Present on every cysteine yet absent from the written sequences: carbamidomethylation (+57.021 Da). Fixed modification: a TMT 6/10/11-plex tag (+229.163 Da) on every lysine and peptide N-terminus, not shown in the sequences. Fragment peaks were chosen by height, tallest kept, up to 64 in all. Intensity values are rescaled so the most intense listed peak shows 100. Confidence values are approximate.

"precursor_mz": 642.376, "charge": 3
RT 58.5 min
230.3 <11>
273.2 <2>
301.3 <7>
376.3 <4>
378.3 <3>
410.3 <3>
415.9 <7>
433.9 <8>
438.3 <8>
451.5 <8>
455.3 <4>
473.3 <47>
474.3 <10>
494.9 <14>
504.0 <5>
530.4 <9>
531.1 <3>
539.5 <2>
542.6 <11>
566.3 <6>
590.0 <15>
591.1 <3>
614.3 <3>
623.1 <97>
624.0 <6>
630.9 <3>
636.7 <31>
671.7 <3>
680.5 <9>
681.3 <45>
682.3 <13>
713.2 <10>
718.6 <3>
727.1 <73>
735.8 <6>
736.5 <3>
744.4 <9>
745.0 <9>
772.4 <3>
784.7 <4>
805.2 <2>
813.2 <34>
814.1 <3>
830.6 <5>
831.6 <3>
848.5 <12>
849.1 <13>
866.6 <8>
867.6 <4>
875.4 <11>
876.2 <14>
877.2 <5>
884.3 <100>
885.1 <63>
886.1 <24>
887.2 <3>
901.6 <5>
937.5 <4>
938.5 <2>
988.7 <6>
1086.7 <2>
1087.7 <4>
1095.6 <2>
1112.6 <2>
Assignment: AHQN(deam)GQASAKPK
Match confidence: 0.99
Next best: none
Elemental formula: C75[13C]12H144N21[15N]3O24
Theoretical neutral mass: 1924.1099 Da
Matched intensity: 56%
Backbone bonds with an ion: 10 of 11
From protein: Peroxisomal bifunctional enzyme (Ehhadh, P07896)
Neutral mass: 1924.106 Da
Fragment matches: y8++ at 623.1 | b10++ at 727.1 | y2+ at 473.3 | b4+ at 681.3 | y11++ at 813.2 | p-H2O+++ at 636.7 | y5++ at 494.9 | b4+ isotope at 682.3 | b6-H2O+ at 848.5 | y11+++ at 542.6 | y2+ isotope at 474.3 | y6++ at 530.4 | y10++ at 744.4 | y9++ at 680.5 | b2+ at 438.3 | b6++ at 433.9 | b1+ at 301.3 | b3+ at 566.3 | y5+ at 988.7 | y3+ at 830.6 | y4+ at 901.6 | y2-H2O+ at 455.3 | y1+ at 376.3 | b7+ at 937.5 | y3+ isotope at 831.6 | b9+ at 1095.6 | a1+ at 273.2 | b7+ isotope at 938.5

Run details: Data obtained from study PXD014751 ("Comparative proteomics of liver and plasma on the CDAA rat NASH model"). The biological material was derived from Rattus norvegicus. Experimental condition: strain: Han Wistar (RjHan:WI); time: 12 weeks on diet; diet: CDAA and CSAA animals mixed in one TMT plex. Proteins were digested with trypsin. Spectra were recorded on Orbitrap Fusion Lumos using CID fragmentation. Fragment m/z values are accurate only to about 0.5.